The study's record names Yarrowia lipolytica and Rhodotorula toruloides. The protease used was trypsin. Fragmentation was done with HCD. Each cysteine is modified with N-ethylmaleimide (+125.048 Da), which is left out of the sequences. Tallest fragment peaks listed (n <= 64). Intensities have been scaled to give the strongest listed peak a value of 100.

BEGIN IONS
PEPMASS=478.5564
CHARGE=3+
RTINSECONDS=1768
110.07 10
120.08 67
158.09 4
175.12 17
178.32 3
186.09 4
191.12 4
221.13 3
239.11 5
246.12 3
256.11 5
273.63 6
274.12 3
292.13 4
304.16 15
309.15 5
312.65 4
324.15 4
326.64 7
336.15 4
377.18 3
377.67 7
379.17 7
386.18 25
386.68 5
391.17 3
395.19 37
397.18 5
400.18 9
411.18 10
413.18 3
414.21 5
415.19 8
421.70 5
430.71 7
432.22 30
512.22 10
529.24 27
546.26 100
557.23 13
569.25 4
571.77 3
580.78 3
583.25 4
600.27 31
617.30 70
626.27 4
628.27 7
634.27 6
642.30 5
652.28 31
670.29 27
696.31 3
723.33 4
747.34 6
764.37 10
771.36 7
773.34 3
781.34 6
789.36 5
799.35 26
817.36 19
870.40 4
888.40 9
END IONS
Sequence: SWHTGTFANQER, confident
Mods: none
Elemental formula: C62H88N20O20
Monoisotopic mass: 1432.6484 Da
Measured neutral mass: 1432.647 Da
Stretches of unproven order: S1-W2, T4-G5
What each peak is: imm(H) (110.07); imm(F) (120.08); y1-NH3 (158.09); y1 (175.12); AN internal (186.09); HT internal (239.11); a2 (246.12); y4^2 (273.63); b2 (274.12); y2 (304.16); y5^2 (309.15); WH internal (324.15); b6-H2O^2 (326.64); HTGT internal (397.18); b7-H2O^2 (400.18); b3 (411.18); y3-H2O (414.21); y3-NH3 (415.19); y3 (432.22); y4-NH3 (529.24); y4 (546.26); b5 (569.25); y10-H2O^2 (571.77); y10^2 (580.78); y5-NH3 (600.27); y5 (617.30); a6 (642.30); b6-H2O (652.28); b6 (670.29); y6-NH3 (747.34); y6 (764.37); a7 (789.36); b7-H2O (799.35); b7 (817.36); b8 (888.40)